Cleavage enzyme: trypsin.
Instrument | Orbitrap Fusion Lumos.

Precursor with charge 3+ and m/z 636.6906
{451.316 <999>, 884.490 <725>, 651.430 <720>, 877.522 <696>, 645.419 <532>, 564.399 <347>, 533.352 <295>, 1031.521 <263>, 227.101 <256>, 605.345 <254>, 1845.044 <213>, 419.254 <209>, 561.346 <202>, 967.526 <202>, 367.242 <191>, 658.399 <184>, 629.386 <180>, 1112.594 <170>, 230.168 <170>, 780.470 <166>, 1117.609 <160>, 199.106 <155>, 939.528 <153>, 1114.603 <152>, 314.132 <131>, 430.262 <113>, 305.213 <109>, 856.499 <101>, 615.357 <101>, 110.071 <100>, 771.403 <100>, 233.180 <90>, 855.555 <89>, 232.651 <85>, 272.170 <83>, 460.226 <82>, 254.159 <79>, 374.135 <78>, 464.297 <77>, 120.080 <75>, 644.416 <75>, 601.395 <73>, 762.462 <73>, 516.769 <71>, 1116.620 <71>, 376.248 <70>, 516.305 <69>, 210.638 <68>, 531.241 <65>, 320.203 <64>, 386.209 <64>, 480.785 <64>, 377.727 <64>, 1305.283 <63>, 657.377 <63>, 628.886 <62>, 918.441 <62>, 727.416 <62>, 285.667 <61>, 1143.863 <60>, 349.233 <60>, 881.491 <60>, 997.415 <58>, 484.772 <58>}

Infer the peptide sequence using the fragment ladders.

Since the precursor at m/z 636.6906 has charge 3+, its neutral mass is 1907.050 Da.

For the y series, read from the C-terminus and start from water plus a proton (19.018):
y1 451.316: +432.298 = K(+304.21)
y2 564.399: +113.083 = L/I
y3 651.430: +87.031 = S
y4 780.470: +129.040 = E
y5 877.522: +97.052 = P
Delta (MH+ - last y): 1030.54 = a gap, not read here

b-ion ladder, read starting at the N-terminus, from a single proton (1.007):
b ion 367.242: +366.235 = a gap, not read here
b ion 464.297: +97.055 = P
b ion 561.346: +97.049 = P
b ion 658.399: +97.053 = P
b ion 884.490: +226.091 = a gap that fits E + P (order open)
b ion 1031.521: +147.031 = M(+15.99)

The steps fix {366.235}PPP{226.091}M[Oxidation]PESLK[TMTpro], where a mass stands for residues that they leave open. Each L may be isoleucine.

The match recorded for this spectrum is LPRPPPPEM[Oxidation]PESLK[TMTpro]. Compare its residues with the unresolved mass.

- LPR: calculated 366.238, observed 366.235
- PE: calculated 226.095, observed 226.091
The whole peptide comes to 1907.051 Da, against 1907.050 measured.

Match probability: 0.99
Ions assigned: 451.316: y1; 884.490: b8; 651.430: y3; 877.522: y5; 564.399: y2; 533.352: a5; 1031.521: b9; 227.101: internal PE; 561.346: b5; 967.526: b9-CH4SO; 367.242: b3; 658.399: b6; 780.470: y4; 199.106: internal PE-CO; 314.132: internal PES; 430.262: y5-H2O++; 305.213: tag ion; 856.499: a8; 615.357: precursor-CH4SO+++; 771.403: y11++; 232.651: b4++; 272.170: b5-H2O++; 254.159: internal PR; 374.135: internal PEM[Oxidation]; 464.297: b4; 762.462: y4-H2O; 349.233: b3-H2O